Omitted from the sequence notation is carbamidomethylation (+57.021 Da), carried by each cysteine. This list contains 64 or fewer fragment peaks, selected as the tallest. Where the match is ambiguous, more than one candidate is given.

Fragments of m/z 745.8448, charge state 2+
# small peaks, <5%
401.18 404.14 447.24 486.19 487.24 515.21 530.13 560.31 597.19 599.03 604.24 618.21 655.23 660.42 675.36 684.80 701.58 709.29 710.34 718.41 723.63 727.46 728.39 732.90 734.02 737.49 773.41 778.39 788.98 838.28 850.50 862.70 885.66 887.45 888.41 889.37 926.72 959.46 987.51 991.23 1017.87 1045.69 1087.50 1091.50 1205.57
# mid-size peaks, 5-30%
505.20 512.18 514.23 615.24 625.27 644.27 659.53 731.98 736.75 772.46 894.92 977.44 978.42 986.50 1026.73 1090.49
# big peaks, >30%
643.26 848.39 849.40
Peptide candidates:
1) GDIDLEPFVTHTM[+15.9949], confident
Precursor error: -0.6 ppm
Explained intensity: 67%
Backbone bonds with an ion: 7 of 12
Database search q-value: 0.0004
Source protein: S-(hydroxymethyl)glutathione dehydrogenase (frmA, Q8X5J4)
Protein positions: 333-345
Organism: Escherichia coli
Neutral mass: 1489.675 Da
Termini: one end was not made by the enzyme
Fragment annotation: 404.14 y3 | 505.20 y4 | 604.24 y5 | 848.39 y7 | 977.44 y8 | 1090.49 y9 | 1205.57 y10 | 401.18 b4 | 514.23 b5 | 643.26 b6 | 887.45 b8 | 986.50 b9 | 1087.50 b10 | 959.46 y8-H2O | 625.27 b6-H2O | 486.19 a5 | 515.21 b5 isotope | 644.27 b6 isotope | 849.40 y7 isotope | 978.42 y8 isotope | 987.51 b9 isotope | 1091.50 y9 isotope

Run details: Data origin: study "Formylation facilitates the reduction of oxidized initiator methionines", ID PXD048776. This one is from Escherichia coli. The sample: method: C18 nanoLC, Orbitrap Fusion Lumos, positive mode, DDA CID. Proteolysis was carried out with trypsin. Spectra were acquired by CID fragmentation. Fragment masses are of low resolution, good to about 0.5 m/z.